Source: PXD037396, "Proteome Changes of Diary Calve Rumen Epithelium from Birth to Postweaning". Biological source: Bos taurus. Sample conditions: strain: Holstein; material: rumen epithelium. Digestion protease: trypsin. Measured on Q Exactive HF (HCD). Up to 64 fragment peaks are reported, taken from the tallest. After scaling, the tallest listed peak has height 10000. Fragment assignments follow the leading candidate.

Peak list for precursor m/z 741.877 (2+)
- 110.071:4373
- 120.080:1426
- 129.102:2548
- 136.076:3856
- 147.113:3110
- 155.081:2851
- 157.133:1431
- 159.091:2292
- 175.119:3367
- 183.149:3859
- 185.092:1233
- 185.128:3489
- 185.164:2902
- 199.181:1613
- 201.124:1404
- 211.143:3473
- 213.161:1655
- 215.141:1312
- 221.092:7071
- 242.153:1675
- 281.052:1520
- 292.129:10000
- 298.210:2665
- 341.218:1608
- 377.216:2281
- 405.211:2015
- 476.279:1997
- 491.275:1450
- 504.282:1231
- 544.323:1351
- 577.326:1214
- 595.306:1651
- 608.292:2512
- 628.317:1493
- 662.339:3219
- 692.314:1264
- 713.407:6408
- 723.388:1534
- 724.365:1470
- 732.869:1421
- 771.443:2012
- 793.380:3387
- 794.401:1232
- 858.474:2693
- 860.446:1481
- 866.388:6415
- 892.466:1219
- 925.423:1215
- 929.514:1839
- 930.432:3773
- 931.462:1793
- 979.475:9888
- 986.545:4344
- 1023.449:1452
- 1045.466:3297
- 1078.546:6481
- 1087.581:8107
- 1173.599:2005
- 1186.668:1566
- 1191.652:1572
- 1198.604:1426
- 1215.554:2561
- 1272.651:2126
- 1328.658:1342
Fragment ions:
147.11  y1
476.28  y4
577.33  y5
866.39  y7
979.48  y8
1078.55  y9
221.09  b2
292.13  b3
405.21  b4
504.28  b5
129.10  y1-H2O
377.22  a4
732.87  prec-H2O^2+
341.22  int. GALV
136.08  Imm-Y
Ranked matches: {"YGALVIC[Carbamidomethyl]ETSELK": "99%"}
Calculated mass: 1481.7436 Da
Bonds covered: 8 of 12
From protein: Elongation factor Ts, mitochondrial (TSFM, P43896)
Organism: Bos taurus
Precursor neutral mass: 1481.739 Da